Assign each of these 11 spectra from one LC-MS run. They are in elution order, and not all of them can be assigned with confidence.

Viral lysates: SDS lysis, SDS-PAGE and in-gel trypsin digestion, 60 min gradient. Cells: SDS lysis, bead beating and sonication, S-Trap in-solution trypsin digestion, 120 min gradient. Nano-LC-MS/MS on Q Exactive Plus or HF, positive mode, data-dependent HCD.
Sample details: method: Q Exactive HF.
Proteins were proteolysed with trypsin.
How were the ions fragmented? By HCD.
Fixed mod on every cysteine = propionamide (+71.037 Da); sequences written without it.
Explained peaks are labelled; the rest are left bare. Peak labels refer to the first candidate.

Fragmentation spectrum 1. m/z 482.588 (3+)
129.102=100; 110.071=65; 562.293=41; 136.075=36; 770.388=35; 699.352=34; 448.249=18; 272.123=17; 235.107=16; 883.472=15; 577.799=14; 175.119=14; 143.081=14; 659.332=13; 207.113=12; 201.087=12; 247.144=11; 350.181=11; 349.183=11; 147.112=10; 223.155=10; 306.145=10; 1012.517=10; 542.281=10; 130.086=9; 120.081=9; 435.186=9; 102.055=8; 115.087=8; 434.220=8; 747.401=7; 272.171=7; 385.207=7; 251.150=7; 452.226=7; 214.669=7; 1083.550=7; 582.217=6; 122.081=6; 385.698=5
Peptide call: unassigned

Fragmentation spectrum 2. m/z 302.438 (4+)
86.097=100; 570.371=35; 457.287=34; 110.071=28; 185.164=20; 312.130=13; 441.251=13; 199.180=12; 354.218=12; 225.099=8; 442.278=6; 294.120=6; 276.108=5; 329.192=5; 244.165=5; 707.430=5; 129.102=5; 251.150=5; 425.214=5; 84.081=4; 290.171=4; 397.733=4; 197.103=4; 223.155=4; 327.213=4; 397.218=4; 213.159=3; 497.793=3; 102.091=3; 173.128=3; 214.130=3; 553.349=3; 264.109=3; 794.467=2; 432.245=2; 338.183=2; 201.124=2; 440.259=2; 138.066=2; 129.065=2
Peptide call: not identified

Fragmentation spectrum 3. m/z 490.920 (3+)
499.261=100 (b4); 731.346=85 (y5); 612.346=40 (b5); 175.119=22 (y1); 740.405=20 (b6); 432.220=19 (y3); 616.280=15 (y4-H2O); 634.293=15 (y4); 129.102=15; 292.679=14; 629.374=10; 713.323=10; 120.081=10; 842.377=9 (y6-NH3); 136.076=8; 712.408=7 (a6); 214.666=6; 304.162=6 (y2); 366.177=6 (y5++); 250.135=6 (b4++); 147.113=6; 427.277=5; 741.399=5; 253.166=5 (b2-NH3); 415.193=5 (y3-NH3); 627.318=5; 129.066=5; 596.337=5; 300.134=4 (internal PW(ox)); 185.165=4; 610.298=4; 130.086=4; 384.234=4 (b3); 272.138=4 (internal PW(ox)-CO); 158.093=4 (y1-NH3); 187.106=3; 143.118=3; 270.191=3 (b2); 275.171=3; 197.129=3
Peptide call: IRNDIQPW(ox)QER (0.75) / another sequence or form (0.25)

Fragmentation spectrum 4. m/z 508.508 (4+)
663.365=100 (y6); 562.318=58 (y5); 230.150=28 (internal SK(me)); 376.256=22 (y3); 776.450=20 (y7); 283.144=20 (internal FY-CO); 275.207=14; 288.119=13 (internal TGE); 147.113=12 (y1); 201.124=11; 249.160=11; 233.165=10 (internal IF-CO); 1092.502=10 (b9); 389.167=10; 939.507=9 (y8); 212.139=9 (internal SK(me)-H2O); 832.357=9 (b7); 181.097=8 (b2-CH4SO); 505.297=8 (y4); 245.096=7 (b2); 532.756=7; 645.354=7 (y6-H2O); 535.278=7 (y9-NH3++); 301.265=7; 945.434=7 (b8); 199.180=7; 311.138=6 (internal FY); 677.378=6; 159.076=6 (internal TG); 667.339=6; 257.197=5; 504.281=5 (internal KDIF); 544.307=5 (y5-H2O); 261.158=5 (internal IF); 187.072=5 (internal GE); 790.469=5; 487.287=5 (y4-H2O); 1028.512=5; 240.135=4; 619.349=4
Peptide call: M(ox)PESQKDIFYITGESK(me)K (0.40) / M(ox)PESQKDIFYITGE(me)SKK (0.30) / MP(ox)ESQKDIFYITGESK(me)K (0.05) / another sequence or form (0.25)
Same sequence; the site is what is uncertain.

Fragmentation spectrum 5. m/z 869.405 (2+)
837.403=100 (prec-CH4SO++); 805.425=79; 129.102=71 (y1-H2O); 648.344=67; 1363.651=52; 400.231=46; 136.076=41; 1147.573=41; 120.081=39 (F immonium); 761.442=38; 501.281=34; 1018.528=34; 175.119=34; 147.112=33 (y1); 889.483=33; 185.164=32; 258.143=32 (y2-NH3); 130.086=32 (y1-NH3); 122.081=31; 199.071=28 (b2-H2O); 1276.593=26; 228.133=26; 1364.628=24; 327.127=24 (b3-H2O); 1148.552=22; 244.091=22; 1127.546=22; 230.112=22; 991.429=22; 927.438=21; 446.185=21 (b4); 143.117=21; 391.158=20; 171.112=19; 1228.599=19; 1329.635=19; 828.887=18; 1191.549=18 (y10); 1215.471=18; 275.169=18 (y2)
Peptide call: DTQTTTVTGIEM(ox)FQK with a sodium ion in place of a proton (+21.982 Da) (unlocalised) (0.40) / another sequence or form (0.60)

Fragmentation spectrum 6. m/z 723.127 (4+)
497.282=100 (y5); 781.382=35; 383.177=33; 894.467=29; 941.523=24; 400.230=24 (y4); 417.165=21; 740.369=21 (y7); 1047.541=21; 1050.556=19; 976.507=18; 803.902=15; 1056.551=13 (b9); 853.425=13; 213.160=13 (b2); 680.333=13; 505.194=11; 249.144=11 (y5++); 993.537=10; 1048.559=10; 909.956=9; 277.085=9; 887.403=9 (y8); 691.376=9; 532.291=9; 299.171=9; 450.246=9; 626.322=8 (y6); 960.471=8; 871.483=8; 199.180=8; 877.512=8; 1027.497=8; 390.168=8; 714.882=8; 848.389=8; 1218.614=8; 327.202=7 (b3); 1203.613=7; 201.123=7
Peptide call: VINEEKLTESKVALVYGQM(ox)NEPPGAR as its M+1 isotope (0.90)
Calculated mass: 2887.4750 Da | Bonds covered: 8 of 25

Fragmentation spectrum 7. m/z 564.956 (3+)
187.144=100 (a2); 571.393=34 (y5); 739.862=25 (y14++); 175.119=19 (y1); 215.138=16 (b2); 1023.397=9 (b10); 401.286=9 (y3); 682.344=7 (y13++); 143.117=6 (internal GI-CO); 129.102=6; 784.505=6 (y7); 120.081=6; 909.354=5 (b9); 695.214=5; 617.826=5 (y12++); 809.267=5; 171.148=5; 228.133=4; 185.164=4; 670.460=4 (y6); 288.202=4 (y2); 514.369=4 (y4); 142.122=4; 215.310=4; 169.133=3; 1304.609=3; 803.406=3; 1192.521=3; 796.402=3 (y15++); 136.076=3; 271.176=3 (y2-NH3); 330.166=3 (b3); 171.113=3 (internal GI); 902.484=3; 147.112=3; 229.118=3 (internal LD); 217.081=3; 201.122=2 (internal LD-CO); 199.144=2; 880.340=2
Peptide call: TLDEGQAGDNVGILIR, carrying a sodium ion in place of a proton (+21.982 Da) at an undetermined site (0.45) / TLDEGQAGDNVGILLR, carrying a sodium ion in place of a proton (+21.982 Da) at an undetermined site (0.45)
The I/L forms fit the peaks equally well.

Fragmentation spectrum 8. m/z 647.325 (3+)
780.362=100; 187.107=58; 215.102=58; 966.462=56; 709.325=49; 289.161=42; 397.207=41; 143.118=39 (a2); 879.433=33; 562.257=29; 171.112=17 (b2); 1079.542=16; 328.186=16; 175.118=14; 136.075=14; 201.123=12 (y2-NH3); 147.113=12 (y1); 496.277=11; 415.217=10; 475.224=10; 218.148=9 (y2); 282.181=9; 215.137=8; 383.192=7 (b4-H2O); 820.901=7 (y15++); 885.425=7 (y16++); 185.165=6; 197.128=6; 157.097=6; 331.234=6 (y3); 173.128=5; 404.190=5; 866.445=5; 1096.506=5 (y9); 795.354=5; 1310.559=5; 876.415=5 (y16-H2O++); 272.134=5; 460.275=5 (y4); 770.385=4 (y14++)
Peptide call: GLETGSSLVEEDQLELAK with a sodium ion in place of a proton (+21.982 Da); the site is not settled (0.40) / another sequence or form (0.60)

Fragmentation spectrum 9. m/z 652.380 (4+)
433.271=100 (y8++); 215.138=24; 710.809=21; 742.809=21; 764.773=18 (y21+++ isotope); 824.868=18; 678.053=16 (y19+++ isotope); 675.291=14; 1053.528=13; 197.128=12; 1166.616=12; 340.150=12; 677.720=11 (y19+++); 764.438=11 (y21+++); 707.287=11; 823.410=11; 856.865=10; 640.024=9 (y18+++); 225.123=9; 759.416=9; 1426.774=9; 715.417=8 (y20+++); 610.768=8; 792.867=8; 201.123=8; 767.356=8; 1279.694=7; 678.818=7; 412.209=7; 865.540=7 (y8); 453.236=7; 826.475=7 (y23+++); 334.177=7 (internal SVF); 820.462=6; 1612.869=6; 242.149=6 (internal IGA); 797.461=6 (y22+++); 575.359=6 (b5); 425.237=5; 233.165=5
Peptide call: KSVFIIGATNRPDIIDPAVLRPGR as its M+1 isotope (0.85) / another sequence or form (0.15)
Calculated mass: 2604.4864 Da | Bonds covered: 7 of 23

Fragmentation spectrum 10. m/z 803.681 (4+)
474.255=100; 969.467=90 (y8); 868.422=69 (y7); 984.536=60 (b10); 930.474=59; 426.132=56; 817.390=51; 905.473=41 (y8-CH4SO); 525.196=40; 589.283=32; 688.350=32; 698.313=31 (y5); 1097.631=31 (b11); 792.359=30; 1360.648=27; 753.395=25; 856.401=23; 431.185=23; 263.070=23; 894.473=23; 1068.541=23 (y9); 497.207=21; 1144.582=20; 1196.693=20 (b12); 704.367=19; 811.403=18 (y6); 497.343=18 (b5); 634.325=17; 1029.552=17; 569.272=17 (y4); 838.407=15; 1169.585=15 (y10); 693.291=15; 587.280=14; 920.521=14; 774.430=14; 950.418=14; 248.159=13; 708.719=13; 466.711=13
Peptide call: GVIKVGDTVDIVGLKDTQTTTVTGIEM(ox)FQK as its M+2 isotope (0.90)
Calculated mass: 3208.6901 Da | Bonds covered: 11 of 29 | Protein: Elongation factor Tu, chloroplastic (tufA, A0A891ZN32)

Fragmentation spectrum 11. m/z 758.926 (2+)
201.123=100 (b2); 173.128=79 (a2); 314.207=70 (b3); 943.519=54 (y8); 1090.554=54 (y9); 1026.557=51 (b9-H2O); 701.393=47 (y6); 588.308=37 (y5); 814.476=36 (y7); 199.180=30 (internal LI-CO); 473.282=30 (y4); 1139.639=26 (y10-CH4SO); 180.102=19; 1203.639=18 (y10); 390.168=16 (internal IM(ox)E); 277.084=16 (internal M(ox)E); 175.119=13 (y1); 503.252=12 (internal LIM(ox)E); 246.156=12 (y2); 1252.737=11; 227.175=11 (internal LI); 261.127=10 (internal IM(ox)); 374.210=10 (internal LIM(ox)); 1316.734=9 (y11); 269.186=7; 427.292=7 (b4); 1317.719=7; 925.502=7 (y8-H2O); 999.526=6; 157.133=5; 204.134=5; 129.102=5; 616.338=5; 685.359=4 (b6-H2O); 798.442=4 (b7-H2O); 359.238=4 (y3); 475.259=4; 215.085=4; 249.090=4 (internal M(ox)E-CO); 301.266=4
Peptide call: TVLIM(ox)ELIN(deam)NIAR (0.98)
Calculated mass: 1515.8331 Da | Bonds covered: 11 of 12